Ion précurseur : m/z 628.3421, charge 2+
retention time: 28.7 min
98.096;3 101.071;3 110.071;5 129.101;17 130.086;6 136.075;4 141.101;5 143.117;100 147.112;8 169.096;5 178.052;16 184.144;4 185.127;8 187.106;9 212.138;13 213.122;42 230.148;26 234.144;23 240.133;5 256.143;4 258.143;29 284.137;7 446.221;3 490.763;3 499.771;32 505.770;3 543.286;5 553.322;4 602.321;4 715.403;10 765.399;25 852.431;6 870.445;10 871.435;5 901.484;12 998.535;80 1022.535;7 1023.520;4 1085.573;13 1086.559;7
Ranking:
- [Carbamidomethyl]-LSPWIRPDSK: 0.80
Identified fragments: y1-H2O 129.101, y1-NH3 130.086, a1 143.117, y1 147.112, a2 230.148, y2 234.144, b2-H2O 240.133, internal-PW-CO 256.143, b2 258.143, internal-PW 284.137, y4 446.221, y8-H2O^2+ 490.763, y8^2+ 499.771, y9^2+ 543.286, internal-PWIR 553.322, y5 602.321, y6 715.403, internal-PWIRPD 765.399, y7 901.484, y8 998.535, b8 1022.535, y9 1085.573

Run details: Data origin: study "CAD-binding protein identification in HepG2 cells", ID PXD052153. The sample material stems from Homo sapiens. Sample details: strain: HepG2; material: cell lysate; genotype: stable expression of FLAG-tagged CAD; treatment: pull-down with bait FLAG-CAD; extract: anti-FLAG M2 affinity purification, on-bead tryptic digest. Digestion of the proteins employed trypsin. Instrument = Q Exactive; fragmentation = HCD.